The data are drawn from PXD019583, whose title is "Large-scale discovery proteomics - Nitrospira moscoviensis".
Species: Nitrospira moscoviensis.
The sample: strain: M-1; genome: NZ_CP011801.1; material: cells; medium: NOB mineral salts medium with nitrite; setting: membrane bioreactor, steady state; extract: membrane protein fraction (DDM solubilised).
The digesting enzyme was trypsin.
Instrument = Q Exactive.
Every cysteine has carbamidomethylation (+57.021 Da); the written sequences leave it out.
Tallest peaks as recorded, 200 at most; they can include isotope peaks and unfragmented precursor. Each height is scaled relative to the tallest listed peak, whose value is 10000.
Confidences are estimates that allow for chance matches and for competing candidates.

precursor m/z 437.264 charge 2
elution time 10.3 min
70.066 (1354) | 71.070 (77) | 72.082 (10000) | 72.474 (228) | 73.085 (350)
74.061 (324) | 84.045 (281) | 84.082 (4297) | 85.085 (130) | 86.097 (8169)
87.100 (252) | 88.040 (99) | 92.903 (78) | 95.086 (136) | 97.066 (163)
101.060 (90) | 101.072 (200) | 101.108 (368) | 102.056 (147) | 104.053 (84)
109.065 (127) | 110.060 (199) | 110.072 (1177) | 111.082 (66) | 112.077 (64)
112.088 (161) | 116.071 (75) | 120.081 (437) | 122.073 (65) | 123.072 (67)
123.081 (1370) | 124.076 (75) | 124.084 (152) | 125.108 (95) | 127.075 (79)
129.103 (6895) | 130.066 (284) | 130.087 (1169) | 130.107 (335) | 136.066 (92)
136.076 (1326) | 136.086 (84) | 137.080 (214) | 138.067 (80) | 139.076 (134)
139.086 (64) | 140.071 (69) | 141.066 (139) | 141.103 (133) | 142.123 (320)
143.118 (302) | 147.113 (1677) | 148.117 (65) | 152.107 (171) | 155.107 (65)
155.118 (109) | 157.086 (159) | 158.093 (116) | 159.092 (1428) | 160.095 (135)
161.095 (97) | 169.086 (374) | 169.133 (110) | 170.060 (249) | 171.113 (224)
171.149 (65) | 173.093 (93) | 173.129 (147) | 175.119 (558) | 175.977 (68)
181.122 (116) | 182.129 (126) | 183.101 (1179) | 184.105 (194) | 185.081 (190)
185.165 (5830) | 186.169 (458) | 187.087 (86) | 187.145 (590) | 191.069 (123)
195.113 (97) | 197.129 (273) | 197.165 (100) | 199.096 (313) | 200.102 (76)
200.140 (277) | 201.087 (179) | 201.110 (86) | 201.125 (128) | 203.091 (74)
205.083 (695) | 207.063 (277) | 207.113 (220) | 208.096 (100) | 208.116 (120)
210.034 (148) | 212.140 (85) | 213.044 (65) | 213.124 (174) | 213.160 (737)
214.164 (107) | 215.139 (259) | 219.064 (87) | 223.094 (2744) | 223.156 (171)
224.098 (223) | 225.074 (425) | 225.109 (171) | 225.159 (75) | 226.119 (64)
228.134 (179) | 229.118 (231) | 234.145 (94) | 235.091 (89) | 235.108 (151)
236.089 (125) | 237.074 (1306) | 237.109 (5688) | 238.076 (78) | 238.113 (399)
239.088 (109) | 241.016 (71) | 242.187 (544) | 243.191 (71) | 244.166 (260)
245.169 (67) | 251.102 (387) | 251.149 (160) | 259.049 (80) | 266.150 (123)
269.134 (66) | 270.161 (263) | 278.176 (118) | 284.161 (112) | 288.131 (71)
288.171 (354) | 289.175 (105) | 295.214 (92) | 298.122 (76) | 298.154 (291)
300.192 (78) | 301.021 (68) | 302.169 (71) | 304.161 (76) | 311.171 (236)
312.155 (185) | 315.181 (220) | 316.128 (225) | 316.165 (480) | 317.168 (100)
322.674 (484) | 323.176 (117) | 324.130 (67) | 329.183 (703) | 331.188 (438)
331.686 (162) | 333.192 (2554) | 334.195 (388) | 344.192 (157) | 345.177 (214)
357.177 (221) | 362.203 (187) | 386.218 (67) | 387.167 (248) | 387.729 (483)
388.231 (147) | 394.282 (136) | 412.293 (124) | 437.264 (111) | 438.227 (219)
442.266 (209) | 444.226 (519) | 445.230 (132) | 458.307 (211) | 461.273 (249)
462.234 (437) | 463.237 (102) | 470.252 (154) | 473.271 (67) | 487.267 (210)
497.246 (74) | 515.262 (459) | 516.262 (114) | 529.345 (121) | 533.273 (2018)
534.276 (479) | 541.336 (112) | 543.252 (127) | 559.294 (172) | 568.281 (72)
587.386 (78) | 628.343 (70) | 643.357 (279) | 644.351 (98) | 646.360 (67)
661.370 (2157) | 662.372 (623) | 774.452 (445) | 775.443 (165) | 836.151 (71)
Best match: VLKAEWK
Certainty: near certain, 99%
Not ruled out: nothing close
Modifications: none
Molecular formula: C42H68N10O10
Calculated monoisotopic mass: 872.5120 Da
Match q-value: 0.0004
Taxon: Nitrospira moscoviensis
Measured neutral mass: 872.513 Da
Peak labels: immonium V (72.082), immonium V iso1 (73.085), immonium E-H2O (84.045), immonium K-NH3 (84.082), immonium K-NH3 iso1 (85.085), immonium L/I (86.097), immonium L/I iso1 (87.100), immonium K (101.108), immonium E (102.056), y(1)-H2O (129.103), y(1)-NH3 (130.087), y(1)-H2O iso1 (130.107), y(1) (147.113), y(1) iso1 (148.117), immonium W (159.092), immonium W iso1 (160.095), internal AE-CO (173.093), a(2) (185.165), a(2) iso1 (186.169), internal KA (200.140), internal AE (201.087), b(2) (213.160), b(2) iso1 (214.164), internal LK (242.187), internal LK iso1 (243.191), internal KAE-H2O (311.171), y(2)-H2O (315.181), internal EW (316.128), y(2)-NH3 (316.165), y(2)-NH3 iso1 (317.168), y(5)-NH3^2 (322.674), y(5)-NH3^2 iso1 (323.176), internal KAE (329.183), y(5)^2 (331.188), y(5)^2 iso1 (331.686), y(2) (333.192), y(2) iso1 (334.195), internal AEW (387.167), y(6)^2 (387.729), y(6)^2 iso1 (388.231), b(4)-H2O (394.282), b(4) (412.293), parent^2 (437.264), internal LKAE (442.266), y(3)-H2O (444.226), y(3)-H2O iso1 (445.230), y(3) (462.234), y(3) iso1 (463.237), y(4)-H2O (515.262), y(4)-H2O iso1 (516.262), y(4) (533.273), y(4) iso1 (534.276), b(5) (541.336), y(5)-H2O (643.357), y(5) (661.370), y(5) iso1 (662.372), y(6) (774.452)